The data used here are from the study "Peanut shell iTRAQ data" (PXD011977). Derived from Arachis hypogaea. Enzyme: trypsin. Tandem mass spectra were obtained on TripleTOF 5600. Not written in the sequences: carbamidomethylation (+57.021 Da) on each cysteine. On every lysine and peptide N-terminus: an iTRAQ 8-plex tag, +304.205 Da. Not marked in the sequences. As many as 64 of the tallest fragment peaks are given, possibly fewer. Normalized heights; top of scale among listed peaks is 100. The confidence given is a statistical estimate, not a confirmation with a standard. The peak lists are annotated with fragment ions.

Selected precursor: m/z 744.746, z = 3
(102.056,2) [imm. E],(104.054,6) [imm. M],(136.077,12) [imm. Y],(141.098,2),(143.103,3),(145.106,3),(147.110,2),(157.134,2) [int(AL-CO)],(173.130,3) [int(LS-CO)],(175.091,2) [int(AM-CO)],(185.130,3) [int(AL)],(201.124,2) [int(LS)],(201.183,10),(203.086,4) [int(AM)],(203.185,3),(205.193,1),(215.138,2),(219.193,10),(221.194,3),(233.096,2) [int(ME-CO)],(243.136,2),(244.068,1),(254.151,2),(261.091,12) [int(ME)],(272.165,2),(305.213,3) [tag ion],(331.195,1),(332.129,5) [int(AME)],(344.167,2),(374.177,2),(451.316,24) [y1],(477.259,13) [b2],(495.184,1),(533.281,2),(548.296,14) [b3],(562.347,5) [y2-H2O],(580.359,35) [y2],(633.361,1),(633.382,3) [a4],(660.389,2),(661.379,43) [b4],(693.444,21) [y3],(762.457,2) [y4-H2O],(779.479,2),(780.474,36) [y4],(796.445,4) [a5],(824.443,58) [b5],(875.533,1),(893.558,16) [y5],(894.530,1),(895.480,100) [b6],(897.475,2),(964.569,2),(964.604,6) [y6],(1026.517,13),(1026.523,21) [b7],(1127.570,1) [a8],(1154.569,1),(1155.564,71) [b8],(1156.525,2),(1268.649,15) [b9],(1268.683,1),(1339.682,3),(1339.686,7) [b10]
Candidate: GDALYAMELALSLEK
Conf.: confident, 99%
Modified residues: only the fixed ones | Chemical formula: C86[13C]14H166N22[15N]2O30S | Calculated mass: 2231.2333 Da | Share of listed intensity explained: 86% | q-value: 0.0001 | Order not shown by the fragments: G1-D2